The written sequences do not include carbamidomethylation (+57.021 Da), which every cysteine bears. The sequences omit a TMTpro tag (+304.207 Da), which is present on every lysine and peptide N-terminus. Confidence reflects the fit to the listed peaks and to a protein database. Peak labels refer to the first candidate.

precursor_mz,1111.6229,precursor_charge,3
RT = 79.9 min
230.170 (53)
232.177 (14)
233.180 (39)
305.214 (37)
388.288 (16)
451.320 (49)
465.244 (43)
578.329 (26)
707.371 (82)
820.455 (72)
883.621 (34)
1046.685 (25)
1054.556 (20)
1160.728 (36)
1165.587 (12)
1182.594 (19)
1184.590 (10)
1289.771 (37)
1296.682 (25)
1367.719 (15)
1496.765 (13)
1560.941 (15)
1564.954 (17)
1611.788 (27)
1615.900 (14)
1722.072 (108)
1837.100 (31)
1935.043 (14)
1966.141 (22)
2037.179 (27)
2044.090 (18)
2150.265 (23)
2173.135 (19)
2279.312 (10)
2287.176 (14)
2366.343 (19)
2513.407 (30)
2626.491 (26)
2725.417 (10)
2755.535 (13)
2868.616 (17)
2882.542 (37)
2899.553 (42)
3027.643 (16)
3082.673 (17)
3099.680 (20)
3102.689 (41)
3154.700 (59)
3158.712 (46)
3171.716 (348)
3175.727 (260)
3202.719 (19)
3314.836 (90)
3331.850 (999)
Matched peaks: 305.214 (intact tag); 451.320 (y1); 465.244 (b1); 578.329 (b2); 707.371 (b3); 820.455 (b4); 883.621 (y2); 1046.685 (y3); 1054.556 (b6); 1160.728 (y4); 1165.587 (b7-H2O); 1289.771 (y5); 1296.682 (b8); 1367.719 (b9); 1496.765 (b10); 1611.788 (b11); 1722.072 (y6); 1837.100 (y7); 1966.141 (y8); 2037.179 (y9); 2044.090 (b12); 2150.265 (y10); 2173.135 (b13); 2279.312 (y11); 2287.176 (b14); 2366.343 (y12); 2513.407 (y13); 2626.491 (y14); 2755.535 (y15); 2868.616 (y16); 2882.542 (b16)
Top candidate: CLELFSELAEDKENYKK
Probability correct: 0.99
Modified residues: only the fixed ones
Chemical formula: C125[13C]28H246N26[15N]8O44S
Precursor mass error: -0.3 ppm
Share of listed intensity explained: 31%
Bond coverage: 16 of 16
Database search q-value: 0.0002
Protein: Heat shock protein HSP 90-beta (Hsp90ab1, P34058)
Protein positions: 412-428
Protein's organism: Rattus norvegicus
Measured neutral mass: 3331.847 Da
Stretches of unproven order: none

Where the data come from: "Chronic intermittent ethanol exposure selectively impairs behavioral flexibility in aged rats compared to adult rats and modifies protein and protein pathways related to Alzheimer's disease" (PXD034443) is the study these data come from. Sample origin: Rattus norvegicus. Sample details: material: hippocampus; time: aged (70 weeks old at start); tmt mix: ethanol gavage and water gavage rats; fraction: 8. Enzyme used for proteolysis: trypsin. These spectra were measured on Q Exactive HF.